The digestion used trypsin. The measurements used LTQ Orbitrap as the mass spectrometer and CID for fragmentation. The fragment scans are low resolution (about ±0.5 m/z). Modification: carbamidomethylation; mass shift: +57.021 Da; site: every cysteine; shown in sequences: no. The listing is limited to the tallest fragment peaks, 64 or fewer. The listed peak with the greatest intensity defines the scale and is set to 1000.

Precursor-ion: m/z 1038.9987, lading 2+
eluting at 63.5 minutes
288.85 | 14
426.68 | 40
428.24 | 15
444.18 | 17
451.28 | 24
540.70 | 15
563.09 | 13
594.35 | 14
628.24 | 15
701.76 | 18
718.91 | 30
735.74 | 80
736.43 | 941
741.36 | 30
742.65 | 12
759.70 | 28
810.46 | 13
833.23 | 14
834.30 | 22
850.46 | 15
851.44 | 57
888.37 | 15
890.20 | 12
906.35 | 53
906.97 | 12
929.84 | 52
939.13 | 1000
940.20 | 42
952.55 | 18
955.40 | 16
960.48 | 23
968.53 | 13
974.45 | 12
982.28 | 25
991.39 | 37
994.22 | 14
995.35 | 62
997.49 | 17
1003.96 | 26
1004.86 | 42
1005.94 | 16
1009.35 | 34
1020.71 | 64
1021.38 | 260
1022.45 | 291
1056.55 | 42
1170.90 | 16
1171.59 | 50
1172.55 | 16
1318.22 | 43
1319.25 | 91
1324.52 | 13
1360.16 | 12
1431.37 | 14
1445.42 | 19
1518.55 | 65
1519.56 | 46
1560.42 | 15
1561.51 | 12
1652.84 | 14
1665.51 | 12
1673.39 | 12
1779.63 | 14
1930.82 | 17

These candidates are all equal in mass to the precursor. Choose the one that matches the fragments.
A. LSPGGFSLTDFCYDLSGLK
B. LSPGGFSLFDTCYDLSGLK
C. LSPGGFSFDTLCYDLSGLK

B, peptide LSPGGFSLFDTCYDLSGLK. Totals of matched b and y ions: 15 for A, 19 for B and 15 for C.

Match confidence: 0.99
Explained peaks:
939.13	y(17) 2+
1021.38	b(10)
1518.55	y(13)
906.35	b(9)
929.84	y(17)-H2O 2+
1171.59	y(10)
1519.56	y(13) 13C
1056.55	y(9)
741.36	b(8)-H2O
759.70	y(13) 2+
982.28	y(18) 2+
1930.82	b(18)
955.40	y(8)
1172.55	y(10) 13C